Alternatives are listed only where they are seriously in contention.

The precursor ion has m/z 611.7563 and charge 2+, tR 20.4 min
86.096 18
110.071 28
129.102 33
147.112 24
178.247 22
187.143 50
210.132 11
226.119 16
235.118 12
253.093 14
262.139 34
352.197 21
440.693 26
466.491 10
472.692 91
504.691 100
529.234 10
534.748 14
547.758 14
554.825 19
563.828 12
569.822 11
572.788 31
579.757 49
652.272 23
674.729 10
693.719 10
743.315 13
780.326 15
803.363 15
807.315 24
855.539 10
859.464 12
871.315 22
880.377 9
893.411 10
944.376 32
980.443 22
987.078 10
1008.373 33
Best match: TIHDM[+15.9949]M[+15.9949]AEDK
Confidence: 90%
Lower-ranked matches: none in contention
Elemental formula: C48H79N13O20S2; Precursor error: -2.1 ppm; Bonds covered: 4 of 9; Measured neutral mass: 1221.498 Da
Interpreted peaks:
86.096 18 imm L/I
110.071 28 imm H
129.102 33 y1-H2O
147.112 24 y1
178.247 22 ?
187.143 50 a2
210.132 11 ?
226.119 16 ?
235.118 12 ?
253.093 14 ?
262.139 34 y2
352.197 21 b3
440.693 26 ?
466.491 10 ?
472.692 91 y8-CH4SO²⁺
504.691 100 y8²⁺
529.234 10 ?
534.748 14 ?
547.758 14 ?
554.825 19 ?
563.828 12 ?
569.822 11 ?
572.788 31 ?
579.757 49 p-CH4SO²⁺
652.272 23 ?
674.729 10 ?
693.719 10 ?
743.315 13 ?
780.326 15 ?
803.363 15 ?
807.315 24 y7-CH4SO
855.539 10 ?
859.464 12 ?
871.315 22 y7
880.377 9 ?
893.411 10 ?
944.376 32 y8-CH4SO
980.443 22 ?
987.078 10 ?
1008.373 33 y8

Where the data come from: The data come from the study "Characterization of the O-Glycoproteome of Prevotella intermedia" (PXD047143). Species of origin: Prevotella intermedia ATCC 25611 = DSM 20706. Sample conditions: strain: ATCC 25611. Digestion protease: trypsin. Mass spectrometer: Orbitrap Fusion Lumos.